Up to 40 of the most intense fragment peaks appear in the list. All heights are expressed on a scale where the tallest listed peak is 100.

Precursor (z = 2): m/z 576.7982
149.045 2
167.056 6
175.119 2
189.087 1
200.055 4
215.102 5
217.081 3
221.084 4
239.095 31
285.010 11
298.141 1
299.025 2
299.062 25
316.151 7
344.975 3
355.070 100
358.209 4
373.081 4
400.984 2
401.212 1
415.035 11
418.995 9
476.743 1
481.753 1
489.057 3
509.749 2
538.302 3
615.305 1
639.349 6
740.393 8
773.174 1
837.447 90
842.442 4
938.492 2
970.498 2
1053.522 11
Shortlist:
1. VN[Deamidated]TPTTTVYR (99%)
Chemical formula: C50H81N13O18; Theoretical neutral mass: 1151.5823 Da; Explained intensity: 37%; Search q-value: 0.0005; Protein: threonine--tRNA ligase (LOC113502506, A0A7E5WGS5); Protein positions: 250-259; Taxon: Trichoplusia ni; Observed mass: 1151.582 Da
Assignments: y(7) = 837.447, y(9) = 1053.522, y(6) = 740.393, b(3) = 316.151, y(5) = 639.349, b(2) = 215.102, y(4) = 538.302, y(8) = 938.492, y(1) = 175.119, b(3)-H2O = 298.141, b(6) = 615.305

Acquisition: Organisms in this study: Spodoptera frugiperda and Trichoplusia ni. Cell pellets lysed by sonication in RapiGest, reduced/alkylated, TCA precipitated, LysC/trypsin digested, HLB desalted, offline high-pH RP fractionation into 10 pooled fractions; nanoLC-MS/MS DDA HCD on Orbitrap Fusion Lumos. Sample conditions: strain: High Five; material: cells; extract: tryptic peptides, high pH reversed-phase prefractionated; method: MaxQuant Andromeda peak list, HCD FTMS. The peptides result from digestion with trypsin. Fragment peaks have been charge-reduced to 1+ wherever their charge could be determined.